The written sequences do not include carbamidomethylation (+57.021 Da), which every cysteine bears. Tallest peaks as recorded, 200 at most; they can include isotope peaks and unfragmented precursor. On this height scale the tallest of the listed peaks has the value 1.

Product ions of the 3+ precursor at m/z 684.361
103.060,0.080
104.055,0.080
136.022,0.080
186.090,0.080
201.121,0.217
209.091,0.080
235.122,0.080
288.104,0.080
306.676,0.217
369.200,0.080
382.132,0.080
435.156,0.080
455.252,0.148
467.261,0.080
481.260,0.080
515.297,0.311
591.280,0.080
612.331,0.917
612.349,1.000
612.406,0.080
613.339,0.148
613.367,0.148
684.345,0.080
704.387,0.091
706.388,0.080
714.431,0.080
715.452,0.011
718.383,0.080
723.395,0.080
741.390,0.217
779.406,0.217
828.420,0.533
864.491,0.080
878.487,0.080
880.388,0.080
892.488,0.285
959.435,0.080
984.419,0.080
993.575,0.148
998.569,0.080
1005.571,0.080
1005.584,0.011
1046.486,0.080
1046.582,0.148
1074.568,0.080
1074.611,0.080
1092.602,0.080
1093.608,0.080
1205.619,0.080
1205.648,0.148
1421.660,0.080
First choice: VSTPHSLGILSMSEPPSVGR
Posterior probability: 90%
Modifications: none
Calculated monoisotopic mass: 2050.0517 Da
Share of listed intensity explained: 64%
Cleavages seen: 8 of 19
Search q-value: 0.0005
Residues the ladder does not order: V1-G8, P16-R20
Peak assignments: 104.055 = immonium M, 201.121 = int SL, 235.122 = int PH, 306.676 = y6++, 435.156 = int SMSE, 515.297 = y5, 591.280 = b6-H2O, 612.331 = b12++, 612.349 = y6, 741.390 = y7, 779.406 = b8, 828.420 = y8, 864.491 = a9, 892.488 = b9, 1005.571 = b10, 1046.486 = y10, 1074.611 = b11-H2O, 1092.602 = b11, 1093.608 = b11 isotope, 1205.648 = b12-H2O

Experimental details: The sample was prepared from Vitis vinifera. Sample conditions: material: leaf apoplastic fluid; extract: apoplastic proteins, methanol/ammonium acetate precipitated, in-gel trypsin digest. Digestion enzyme: trypsin. Recorded on TripleTOF 6600.